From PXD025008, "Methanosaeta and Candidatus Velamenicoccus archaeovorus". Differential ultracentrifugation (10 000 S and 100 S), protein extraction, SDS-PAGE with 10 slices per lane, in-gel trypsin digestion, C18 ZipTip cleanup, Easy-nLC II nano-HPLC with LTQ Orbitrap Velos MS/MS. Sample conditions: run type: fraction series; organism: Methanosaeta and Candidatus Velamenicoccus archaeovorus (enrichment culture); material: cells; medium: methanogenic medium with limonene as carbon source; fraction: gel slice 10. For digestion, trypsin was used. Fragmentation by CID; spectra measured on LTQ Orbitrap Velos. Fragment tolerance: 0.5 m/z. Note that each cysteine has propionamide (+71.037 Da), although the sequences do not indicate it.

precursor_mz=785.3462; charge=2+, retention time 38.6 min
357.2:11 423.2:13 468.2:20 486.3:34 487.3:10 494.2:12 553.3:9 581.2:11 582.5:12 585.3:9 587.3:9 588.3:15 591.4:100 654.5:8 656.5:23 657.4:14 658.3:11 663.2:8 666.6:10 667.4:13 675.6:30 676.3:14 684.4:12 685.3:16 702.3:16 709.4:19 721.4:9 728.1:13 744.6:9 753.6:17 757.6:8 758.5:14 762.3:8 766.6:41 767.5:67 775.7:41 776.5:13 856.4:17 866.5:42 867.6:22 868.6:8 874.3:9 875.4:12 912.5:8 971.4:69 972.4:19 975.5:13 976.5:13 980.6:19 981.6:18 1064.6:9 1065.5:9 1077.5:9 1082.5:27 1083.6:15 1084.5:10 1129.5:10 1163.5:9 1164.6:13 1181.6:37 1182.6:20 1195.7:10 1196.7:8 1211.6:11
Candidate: EDGSPIDM(ox)SQAFTR
Conf.: secure, 99%
Other possibilities: none
Modified residues: oxidation on M8; Formula: C64H100N18O26S; Theoretical neutral mass: 1568.6777 Da; Mass error: +0.1 ppm; Intensity explained: 34%; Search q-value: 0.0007; Neutral mass: 1568.678 Da; Order taken from the database: E1-D2, G3-S4, S9-Q10, F12-R14
Fragment matches: 423.2 is y3 | 494.2 is y4 | 709.4 is y6 | 856.4 is y7 | 971.4 is y8 | 1084.5 is y9 | 1181.6 is y10 | 591.4 is y10^2+ | 663.2 is y12^2+ | 468.2 is b5-H2O | 581.2 is b6-H2O | 1129.5 is b11-H2O | 486.3 is y8^2+ or b5 | 972.4 is y8 isotope | 1182.6 is y10 isotope